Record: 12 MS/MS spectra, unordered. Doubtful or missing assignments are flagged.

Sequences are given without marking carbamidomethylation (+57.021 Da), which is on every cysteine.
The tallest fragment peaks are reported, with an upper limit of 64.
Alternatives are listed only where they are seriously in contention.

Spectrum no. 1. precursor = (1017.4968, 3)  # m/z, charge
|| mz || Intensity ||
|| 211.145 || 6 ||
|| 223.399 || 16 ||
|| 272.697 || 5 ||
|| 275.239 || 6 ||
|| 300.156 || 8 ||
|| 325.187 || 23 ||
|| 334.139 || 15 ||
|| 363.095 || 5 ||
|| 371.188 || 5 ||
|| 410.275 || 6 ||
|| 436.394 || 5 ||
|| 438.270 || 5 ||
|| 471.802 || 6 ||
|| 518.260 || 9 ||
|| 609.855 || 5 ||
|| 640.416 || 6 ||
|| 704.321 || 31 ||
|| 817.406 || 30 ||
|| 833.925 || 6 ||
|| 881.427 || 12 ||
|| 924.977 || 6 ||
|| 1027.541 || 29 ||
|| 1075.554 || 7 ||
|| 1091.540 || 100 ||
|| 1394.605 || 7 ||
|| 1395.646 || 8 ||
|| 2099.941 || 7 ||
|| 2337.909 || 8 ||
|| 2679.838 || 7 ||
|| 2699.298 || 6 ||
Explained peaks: none made
Top hit: unassigned

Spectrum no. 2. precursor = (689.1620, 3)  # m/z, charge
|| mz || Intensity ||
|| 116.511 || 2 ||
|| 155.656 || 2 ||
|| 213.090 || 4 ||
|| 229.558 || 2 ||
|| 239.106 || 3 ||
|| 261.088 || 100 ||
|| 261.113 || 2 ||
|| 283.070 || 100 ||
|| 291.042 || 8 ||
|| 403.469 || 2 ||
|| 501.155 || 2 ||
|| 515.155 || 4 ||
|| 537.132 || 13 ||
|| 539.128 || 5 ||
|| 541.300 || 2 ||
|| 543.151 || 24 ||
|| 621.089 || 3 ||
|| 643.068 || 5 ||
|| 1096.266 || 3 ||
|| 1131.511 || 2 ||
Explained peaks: none made
Top hit: unassigned

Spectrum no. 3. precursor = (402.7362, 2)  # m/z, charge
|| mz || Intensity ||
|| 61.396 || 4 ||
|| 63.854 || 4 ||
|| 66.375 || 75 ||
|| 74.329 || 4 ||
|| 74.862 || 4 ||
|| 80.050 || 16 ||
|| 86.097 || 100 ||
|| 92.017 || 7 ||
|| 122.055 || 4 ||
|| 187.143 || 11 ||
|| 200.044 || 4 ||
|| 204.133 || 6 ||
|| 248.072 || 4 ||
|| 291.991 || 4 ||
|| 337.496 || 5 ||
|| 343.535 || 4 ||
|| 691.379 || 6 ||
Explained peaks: 86.097 [imm. L/I]; 187.143 [a2]; 204.133 [y2]; 691.379 [y6]
Top hit: ITCIIGK, 0.35; else something else, 0.65

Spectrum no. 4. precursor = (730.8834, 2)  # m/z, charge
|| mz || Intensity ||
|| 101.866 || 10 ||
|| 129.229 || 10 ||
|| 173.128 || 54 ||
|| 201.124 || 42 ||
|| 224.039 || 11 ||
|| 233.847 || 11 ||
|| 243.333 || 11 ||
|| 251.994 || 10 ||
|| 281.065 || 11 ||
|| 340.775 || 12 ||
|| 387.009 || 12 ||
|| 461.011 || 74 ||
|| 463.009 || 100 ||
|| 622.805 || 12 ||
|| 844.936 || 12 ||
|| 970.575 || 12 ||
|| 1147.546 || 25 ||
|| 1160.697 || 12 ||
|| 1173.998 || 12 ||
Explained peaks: 173.128 [a2]; 201.124 [b2]; 1147.546 [y11]
Top hit: TVLGQETAAEKGEK, 0.60; else something else, 0.40

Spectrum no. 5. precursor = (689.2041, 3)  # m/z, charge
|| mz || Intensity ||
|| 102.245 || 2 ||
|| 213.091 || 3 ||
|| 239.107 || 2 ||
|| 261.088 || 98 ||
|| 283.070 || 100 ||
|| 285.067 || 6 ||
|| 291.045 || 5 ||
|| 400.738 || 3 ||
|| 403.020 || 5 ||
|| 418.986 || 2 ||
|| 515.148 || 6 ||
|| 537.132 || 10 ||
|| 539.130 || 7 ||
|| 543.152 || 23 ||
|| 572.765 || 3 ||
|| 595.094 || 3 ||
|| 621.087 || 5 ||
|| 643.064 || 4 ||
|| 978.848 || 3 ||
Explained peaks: none made
Top hit: unknown

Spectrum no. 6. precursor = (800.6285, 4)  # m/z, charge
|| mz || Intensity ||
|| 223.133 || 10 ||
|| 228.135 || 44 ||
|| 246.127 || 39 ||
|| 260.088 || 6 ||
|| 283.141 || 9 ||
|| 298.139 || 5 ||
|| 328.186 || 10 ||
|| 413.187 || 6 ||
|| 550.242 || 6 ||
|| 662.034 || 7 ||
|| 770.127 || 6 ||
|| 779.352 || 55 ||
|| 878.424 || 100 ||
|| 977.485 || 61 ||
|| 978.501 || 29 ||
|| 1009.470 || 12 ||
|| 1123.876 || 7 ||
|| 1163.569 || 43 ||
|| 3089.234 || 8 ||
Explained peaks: none made
Top hit: no peptide assigned

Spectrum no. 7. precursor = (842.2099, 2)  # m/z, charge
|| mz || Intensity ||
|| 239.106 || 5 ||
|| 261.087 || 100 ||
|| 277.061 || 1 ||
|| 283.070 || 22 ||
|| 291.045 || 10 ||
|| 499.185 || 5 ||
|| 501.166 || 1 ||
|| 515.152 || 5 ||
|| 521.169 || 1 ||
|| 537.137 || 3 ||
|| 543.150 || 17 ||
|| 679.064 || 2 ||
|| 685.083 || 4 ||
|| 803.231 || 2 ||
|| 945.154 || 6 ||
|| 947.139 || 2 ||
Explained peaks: none made
Top hit: no peptide assigned

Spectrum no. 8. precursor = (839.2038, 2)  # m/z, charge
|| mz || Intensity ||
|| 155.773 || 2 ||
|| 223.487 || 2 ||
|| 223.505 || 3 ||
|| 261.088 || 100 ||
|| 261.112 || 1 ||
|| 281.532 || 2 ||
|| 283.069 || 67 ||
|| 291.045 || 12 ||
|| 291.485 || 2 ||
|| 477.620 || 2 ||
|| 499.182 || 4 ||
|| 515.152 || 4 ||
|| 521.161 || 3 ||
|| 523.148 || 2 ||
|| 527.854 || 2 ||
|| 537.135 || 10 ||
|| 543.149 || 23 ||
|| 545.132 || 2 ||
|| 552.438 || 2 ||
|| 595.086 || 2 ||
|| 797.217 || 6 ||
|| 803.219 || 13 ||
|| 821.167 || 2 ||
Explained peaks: none made
Top hit: no confident match

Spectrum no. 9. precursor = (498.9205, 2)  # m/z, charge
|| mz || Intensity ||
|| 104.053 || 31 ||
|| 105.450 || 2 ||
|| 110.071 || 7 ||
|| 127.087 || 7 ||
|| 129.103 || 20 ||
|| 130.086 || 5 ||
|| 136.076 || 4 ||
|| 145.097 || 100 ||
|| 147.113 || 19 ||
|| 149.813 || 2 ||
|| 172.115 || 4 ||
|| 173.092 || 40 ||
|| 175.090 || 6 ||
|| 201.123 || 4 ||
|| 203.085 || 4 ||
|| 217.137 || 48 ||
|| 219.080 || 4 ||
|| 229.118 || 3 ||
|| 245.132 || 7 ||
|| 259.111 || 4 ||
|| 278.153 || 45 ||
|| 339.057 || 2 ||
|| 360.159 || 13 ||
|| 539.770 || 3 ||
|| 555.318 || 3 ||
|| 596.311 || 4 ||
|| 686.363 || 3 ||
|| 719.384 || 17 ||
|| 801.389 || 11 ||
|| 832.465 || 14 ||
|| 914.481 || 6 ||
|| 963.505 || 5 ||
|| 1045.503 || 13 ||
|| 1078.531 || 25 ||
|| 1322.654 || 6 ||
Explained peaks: none made
Top hit: no peptide assigned

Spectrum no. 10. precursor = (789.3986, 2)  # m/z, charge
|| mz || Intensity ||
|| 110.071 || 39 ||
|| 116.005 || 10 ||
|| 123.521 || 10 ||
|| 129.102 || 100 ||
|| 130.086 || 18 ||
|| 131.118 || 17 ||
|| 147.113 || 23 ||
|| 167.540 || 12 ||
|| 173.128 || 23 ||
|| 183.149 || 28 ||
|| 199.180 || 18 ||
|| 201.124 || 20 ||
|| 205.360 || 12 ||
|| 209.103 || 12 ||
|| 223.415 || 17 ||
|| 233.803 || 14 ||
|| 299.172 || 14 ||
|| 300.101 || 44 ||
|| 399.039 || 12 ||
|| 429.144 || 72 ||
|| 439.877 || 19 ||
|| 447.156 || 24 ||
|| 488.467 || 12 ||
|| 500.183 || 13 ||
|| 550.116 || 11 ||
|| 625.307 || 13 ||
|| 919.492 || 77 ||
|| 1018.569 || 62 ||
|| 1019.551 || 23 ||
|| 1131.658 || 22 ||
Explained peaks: 129.102 [y1-H2O]; 919.492 [y8]; 429.144 [b4-H2O]; 1018.569 [y9]; 300.101 [b3-H2O]; 447.156 [b4]; 147.113 [y1]; 1131.658 [y10]; 130.086 [y1-NH3]
Top hit: EGMEIVELDMGKVK, 0.90
Share of listed intensity explained: 56%; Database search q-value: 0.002; Order not shown by the fragments: E1-E4, E7-V13

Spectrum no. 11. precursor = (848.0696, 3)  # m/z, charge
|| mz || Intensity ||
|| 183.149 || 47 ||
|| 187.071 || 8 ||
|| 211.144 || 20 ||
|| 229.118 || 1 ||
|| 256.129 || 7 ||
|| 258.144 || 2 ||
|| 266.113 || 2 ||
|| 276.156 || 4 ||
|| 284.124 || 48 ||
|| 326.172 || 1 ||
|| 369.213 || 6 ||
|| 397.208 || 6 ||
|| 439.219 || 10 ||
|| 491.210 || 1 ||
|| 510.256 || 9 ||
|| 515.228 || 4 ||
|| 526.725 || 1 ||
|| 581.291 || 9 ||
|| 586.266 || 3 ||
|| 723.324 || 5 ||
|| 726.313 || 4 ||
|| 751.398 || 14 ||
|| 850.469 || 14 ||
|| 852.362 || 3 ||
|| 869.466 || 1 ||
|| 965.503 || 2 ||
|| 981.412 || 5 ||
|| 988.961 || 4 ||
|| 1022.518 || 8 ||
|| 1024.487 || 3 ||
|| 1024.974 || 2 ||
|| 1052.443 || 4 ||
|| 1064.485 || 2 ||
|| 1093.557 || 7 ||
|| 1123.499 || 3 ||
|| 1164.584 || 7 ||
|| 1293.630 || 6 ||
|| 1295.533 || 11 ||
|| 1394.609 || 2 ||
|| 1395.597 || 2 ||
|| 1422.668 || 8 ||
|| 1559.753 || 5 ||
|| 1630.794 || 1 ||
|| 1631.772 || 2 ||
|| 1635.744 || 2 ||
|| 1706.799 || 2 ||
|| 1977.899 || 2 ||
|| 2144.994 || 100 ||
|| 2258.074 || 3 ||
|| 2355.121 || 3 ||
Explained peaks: none made
Top hit: no confident match

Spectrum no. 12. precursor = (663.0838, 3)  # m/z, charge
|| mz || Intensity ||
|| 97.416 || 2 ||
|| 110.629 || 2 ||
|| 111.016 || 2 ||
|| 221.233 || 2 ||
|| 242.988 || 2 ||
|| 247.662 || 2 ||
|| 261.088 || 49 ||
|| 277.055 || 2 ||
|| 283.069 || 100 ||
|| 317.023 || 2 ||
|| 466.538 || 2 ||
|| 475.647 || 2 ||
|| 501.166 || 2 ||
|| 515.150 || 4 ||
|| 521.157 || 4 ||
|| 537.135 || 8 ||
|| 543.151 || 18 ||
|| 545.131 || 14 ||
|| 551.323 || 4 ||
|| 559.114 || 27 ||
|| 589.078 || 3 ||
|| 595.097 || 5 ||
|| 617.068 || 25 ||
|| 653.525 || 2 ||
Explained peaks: none made
Top hit: unidentified

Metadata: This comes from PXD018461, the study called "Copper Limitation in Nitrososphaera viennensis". This sample is of Nitrososphaera viennensis EN76 origin. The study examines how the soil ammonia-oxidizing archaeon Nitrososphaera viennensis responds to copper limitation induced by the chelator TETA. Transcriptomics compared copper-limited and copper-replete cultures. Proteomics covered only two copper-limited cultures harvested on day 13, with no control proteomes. Peptides were generated by digestion with trypsin. The data come from Q Exactive Plus. Fragment peaks have been charge-reduced to 1+ wherever their charge could be determined.